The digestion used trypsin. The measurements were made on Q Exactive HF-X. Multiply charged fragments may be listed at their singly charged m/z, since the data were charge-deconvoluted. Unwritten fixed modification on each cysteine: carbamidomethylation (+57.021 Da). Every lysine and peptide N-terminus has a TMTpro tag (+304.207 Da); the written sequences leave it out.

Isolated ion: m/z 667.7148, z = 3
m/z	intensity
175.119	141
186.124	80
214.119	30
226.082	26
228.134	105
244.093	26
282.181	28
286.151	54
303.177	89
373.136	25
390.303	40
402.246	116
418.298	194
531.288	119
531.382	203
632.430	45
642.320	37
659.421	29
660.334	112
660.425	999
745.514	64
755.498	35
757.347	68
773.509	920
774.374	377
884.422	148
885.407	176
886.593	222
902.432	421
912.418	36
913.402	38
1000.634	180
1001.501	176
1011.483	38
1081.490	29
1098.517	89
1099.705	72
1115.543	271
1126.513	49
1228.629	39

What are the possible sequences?
LLELLNVQNEEVQR
Reliability: almost certain, 99%
Other possibilities: none found

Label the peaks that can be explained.
y1: 175.119
internal-NV-CO: 186.124
internal-NV: 214.119
internal-NE-H2O: 226.082
internal-LN: 228.134
internal-NE: 244.093
y2-NH3: 286.151
y2: 303.177
internal-NEE: 373.136
a1: 390.303
y3: 402.246
b1: 418.298
y4: 531.288
b2: 531.382
a3: 632.430
y5-H2O: 642.320
y5: 660.334
b3: 660.425
a4: 745.514
b4-H2O: 755.498
y6-NH3: 757.347
b4: 773.509
y6: 774.374
y7-H2O: 884.422
y7-NH3: 885.407
b5: 886.593
y7: 902.432
b6: 1000.634
y8: 1001.501
y9-NH3: 1098.517
b7: 1099.705
y9: 1115.543
y10: 1228.629

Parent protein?
Plakophilin-2 (PKP2, A0A9F2NCH8), residues 387 to 400.

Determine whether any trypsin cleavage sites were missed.
Count: 0.

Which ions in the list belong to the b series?
b1, b2, b3, b4, b5, b6 and b7.

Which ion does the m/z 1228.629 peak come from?
m/z 1228.629 is assigned as y10, that is, the last 10 residues (LNVQNEEVQR), charge 1+.